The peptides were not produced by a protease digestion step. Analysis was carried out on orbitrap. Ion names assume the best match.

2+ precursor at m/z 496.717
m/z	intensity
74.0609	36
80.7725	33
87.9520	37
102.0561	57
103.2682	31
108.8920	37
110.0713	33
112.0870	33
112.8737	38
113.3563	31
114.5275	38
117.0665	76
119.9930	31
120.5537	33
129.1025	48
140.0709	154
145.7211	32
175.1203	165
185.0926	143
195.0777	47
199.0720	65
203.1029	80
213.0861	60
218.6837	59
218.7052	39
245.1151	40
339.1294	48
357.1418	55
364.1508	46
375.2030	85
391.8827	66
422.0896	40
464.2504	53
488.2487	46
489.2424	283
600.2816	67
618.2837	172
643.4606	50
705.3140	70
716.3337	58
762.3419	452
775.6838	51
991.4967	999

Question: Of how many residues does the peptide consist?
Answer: The peptide is 9 residues long.

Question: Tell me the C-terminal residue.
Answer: It is arginine (R).

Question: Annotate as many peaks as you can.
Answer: 175.12 is y1 +R | 375.20 is y3 +AE | 489.24 is y4 +N | 618.28 is y5 +E | 705.31 is y6 +S | 762.34 is y7 +G | 600.28 is y5-H2O | 213.09 is b2-H2O | 357.14 is b4-H2O | 102.06 is a1 | 203.10 is a2 | 74.06 is imm. T | 112.09 is imm. R-NH3

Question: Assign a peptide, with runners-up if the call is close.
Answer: ETGSENAER
Est. probability: 0.99
Other possibilities: none close

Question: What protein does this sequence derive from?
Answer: E3 ubiquitin-protein ligase HECTD1 (HECTD1, Q9ULT8), residues 1454 to 1462.

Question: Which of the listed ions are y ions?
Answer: y1, y3, y4, y5, y6 and y7.